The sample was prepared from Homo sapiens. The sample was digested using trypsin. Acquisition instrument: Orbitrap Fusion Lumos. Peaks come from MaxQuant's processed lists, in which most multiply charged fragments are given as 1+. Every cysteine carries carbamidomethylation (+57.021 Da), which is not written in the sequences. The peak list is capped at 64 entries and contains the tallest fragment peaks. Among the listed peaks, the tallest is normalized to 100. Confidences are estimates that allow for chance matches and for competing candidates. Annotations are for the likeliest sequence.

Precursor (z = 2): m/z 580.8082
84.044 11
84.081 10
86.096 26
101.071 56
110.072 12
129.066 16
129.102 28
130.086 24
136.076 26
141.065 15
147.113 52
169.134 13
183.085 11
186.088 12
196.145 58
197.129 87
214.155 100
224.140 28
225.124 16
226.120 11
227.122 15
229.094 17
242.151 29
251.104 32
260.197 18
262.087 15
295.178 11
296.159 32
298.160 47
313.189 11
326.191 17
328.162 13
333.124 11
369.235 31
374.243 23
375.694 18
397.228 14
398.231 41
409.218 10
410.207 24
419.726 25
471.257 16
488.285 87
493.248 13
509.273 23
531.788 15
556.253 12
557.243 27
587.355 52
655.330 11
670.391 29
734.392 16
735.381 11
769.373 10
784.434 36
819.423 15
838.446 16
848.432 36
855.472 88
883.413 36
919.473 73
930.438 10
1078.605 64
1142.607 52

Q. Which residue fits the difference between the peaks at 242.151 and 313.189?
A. Taking the difference yields 71.038, in agreement with alanine (A), residue mass 71.037.

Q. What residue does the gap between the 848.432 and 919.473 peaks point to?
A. The separation is 71.041, consistent with alanine (A) at residue mass 71.037.

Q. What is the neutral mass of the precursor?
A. Applying (m/z − 1.00728) × 2 yields 1159.602 Da.

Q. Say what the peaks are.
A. 147.113 y1 +K | 260.197 y2 +L | 374.243 y3 +N | 488.285 y4 +N | 587.355 y5 +V | 734.392 y6 +M[Oxidation] | 848.432 y7 +N | 919.473 y8 +A | 242.151 b2 +QL | 313.189 b3 +A | 129.102 y1-H2O | 130.086 y1-NH3 | 471.257 y4-NH3 | 670.391 y6-CH4SO | 784.434 y7-CH4SO | 855.472 y8-CH4SO | 224.140 b2-H2O | 225.124 b2-NH3 | 295.178 b3-H2O | 296.159 b3-NH3 | 409.218 b4-H2O | 410.207 b4-NH3 | 556.253 b5-H2O | 557.243 b5-NH3 | 655.330 b6-H2O | 769.373 b7-H2O | 883.413 b8-H2O | 101.071 a1 | 214.155 a2 | 186.088 int AN | 229.094 int NN | 262.087 int NM[Oxidation] | 328.162 int VNN | 333.124 int ANM[Oxidation] | 84.044 immonium Q-NH3 | 84.081 immonium K-NH3 | 86.096 immonium L/I

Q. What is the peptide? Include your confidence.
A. QLANM[Oxidation]VNNLK (0.99)